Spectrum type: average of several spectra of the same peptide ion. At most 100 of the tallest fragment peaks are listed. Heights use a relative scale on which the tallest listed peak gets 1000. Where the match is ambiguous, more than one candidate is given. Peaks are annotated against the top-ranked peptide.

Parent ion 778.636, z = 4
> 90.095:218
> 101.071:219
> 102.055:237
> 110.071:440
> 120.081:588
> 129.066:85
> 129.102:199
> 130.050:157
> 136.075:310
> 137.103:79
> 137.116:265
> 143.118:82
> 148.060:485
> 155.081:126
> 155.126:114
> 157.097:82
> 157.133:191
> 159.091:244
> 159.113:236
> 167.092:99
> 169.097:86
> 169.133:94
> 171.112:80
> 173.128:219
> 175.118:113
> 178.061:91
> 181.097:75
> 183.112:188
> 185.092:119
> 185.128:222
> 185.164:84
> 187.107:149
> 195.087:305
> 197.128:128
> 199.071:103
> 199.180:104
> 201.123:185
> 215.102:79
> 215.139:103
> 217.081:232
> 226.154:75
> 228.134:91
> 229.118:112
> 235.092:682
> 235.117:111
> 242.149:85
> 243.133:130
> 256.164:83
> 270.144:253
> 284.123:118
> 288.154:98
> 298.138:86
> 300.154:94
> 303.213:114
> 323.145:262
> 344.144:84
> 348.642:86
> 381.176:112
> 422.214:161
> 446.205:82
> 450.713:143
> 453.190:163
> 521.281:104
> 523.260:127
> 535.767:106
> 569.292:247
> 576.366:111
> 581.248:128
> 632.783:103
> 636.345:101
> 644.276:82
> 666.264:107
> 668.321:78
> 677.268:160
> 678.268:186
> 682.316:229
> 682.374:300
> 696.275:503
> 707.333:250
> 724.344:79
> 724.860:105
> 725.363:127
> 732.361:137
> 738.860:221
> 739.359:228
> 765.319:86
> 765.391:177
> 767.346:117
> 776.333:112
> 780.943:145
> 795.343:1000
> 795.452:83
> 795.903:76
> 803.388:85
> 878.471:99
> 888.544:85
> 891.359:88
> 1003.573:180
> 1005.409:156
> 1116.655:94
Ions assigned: {"101.071": "Q immonium", "110.071": "H immonium", "120.081": "F immonium", "167.092": "a2", "195.087": "b2", "323.145": "b3", "422.214": "b4", "521.281": "b5"}
Possible sequences: {"GHQVVASSSLVPHNDPTLLF[Deamidated]TNAGMNQFK[Deamidated]": "60%"}

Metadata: The sample was prepared from Escherichia coli. The peptide ions were fragmented by HCD.